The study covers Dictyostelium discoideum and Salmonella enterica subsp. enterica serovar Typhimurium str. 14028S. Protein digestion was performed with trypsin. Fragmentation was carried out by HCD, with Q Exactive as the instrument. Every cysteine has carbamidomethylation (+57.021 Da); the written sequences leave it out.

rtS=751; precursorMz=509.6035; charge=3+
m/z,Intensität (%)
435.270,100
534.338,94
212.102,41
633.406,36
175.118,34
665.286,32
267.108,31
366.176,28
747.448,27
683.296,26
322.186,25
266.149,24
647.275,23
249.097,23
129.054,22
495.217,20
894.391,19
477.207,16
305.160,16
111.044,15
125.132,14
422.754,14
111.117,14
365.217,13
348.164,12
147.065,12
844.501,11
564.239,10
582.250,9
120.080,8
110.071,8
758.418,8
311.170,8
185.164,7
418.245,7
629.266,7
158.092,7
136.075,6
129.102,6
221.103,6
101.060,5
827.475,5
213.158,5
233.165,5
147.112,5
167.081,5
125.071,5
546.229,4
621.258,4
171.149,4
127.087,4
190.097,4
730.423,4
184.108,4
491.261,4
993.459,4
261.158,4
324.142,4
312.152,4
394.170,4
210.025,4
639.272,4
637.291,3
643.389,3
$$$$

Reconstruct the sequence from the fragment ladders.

Precursor neutral mass is 1525.789 Da (m/z 509.6035, charge state 3+).

y series, read from the C-terminus, starting from water plus a proton (19.018):
y1 175.118: +156.100 = R
y2 322.186: +147.068 = F
y3 435.270: +113.084 = L/I
y4 534.338: +99.068 = V
y5 633.406: +99.068 = V
y6 747.448: +114.042 = N
y7 844.501: +97.053 = P
How far from the last y ion to MH+? 682.29 = a gap, left open

Reading from the N-terminal end, the b series starts at a proton (1.007):
b2 267.108: +266.101 = possibly E + H (order not shown)
b3 366.176: +99.068 = V
b4 495.217: +129.041 = E
b5 582.250: +87.033 = S
b6 683.296: +101.046 = T
b8 894.391: +211.095 = possibly N + P (order not shown)
b9 993.459: +99.068 = V

These singly charged ions give only part of the sequence: (266.101 Da)VESTPNVVLFR. I and L are not distinguished.

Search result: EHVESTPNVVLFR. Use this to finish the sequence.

EH weighs 266.102, for the gap of 266.101.
The peptide's calculated mass is 1525.789 Da.

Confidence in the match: 0.99
Peak identities: 435.270 y3, 534.338 y4, 212.102 PN internal, 633.406 y5, 175.118 y1, 665.286 b6-H2O, 267.108 b2, 366.176 b3, 747.448 y6, 683.296 b6, 322.186 y2, 249.097 b2-H2O, 495.217 b4, 894.391 b8, 477.207 b4-H2O, 305.160 y2-NH3, 422.754 y7++, 348.164 b3-H2O, 844.501 y7, 564.239 b5-H2O, 582.250 b5, 120.080 imm F, 110.071 imm H, 311.170 PNV internal, 185.164 VL-CO internal, 418.245 y3-NH3, 158.092 y1-NH3, 827.475 y7-NH3, 213.158 VL internal, 233.165 LF-CO internal, 730.423 y6-NH3, 184.108 PN-CO internal, 993.459 b9, 261.158 LF internal